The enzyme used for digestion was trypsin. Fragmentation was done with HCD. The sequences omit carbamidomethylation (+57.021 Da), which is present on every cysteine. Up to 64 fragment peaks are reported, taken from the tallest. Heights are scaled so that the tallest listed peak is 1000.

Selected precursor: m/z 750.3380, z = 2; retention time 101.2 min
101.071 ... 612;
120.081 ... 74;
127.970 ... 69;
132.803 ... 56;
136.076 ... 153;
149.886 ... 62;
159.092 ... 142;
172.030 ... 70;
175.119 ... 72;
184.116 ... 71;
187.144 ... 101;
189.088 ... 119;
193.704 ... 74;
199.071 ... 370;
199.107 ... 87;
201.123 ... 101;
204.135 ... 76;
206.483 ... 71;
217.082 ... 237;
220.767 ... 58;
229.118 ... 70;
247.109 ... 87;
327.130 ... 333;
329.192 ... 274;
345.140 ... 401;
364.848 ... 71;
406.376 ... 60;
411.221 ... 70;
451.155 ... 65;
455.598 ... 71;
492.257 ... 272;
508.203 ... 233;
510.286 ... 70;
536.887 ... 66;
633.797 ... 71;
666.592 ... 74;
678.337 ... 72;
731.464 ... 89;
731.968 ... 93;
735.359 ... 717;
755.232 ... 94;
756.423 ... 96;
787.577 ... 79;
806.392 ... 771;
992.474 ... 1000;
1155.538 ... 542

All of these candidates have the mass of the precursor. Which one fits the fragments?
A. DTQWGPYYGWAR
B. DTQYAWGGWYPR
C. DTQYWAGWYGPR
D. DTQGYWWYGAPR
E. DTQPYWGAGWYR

C, i.e. DTQYWAGWYGPR.

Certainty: confident
Fragment ions: 101.071 = imm(Q), 136.076 = imm(Y), 159.092 = imm(W), 175.119 = y1+, 189.088 = a2+, 199.071 = b2-H2O+, 217.082 = b2+, 327.130 = b3-H2O+, 329.192 = y3+, 345.140 = b3+, 492.257 = y4+, 508.203 = b4+, 678.337 = y5+, 735.359 = y6+, 806.392 = y7+, 992.474 = y8+, 1155.538 = y9+